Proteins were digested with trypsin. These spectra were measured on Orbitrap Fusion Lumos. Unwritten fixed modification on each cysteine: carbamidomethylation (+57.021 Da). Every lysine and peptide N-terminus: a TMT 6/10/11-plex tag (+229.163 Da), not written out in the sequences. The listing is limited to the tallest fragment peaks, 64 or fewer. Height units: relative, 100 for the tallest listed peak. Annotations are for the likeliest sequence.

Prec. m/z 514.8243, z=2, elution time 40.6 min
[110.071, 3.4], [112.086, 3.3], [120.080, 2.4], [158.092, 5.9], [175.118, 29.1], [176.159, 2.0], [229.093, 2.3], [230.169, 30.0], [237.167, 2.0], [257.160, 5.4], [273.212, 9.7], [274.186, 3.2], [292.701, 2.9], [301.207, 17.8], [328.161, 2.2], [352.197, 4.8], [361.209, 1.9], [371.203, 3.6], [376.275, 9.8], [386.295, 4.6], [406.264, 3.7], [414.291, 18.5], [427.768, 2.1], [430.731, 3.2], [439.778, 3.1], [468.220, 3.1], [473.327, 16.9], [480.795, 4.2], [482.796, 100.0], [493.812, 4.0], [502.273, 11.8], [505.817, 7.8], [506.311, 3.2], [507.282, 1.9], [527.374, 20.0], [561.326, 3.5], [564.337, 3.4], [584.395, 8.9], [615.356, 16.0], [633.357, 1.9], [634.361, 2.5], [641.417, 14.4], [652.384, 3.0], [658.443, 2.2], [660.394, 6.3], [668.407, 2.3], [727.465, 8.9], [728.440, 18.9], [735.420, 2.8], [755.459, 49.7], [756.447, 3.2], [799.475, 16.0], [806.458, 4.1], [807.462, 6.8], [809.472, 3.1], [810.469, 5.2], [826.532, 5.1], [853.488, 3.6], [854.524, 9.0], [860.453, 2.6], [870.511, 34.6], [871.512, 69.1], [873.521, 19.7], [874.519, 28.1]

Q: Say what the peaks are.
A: R-NH3 immonium at 112.086; y1-NH3 at 158.092; y1 at 175.118; internal-GGN at 229.093; intact tag at 230.169; y2-NH3 at 257.160; a1 at 273.212; y2 at 274.186; b1 at 301.207; internal-GGNV at 328.161; y3-NH3 at 371.203; a2 at 386.295; b2 at 414.291; y5 at 502.273; precursor-H2O^2 at 505.817; precursor-NH3^2 at 506.311; b3 at 527.374; b4 at 584.395; y6 at 615.356; b5 at 641.417; a6 at 727.465; y7 at 728.440; b6 at 755.459; a7 at 826.532; b7 at 854.524

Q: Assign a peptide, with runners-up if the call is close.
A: ALLGGNVR (prob. 0.99)

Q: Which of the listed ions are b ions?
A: b1, b2, b3, b4, b5, b6 and b7.

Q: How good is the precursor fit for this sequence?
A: Error -0.1 ppm vs. calculated m/z 514.8243.

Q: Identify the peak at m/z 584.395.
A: Ion b4 is the peak at m/z 584.395: the first 4 residues (ALLG), charge 1+.

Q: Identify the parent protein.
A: long-chain-fatty-acid--CoA ligase (ACSL4, A0ABI7XE63), residues 430 to 437.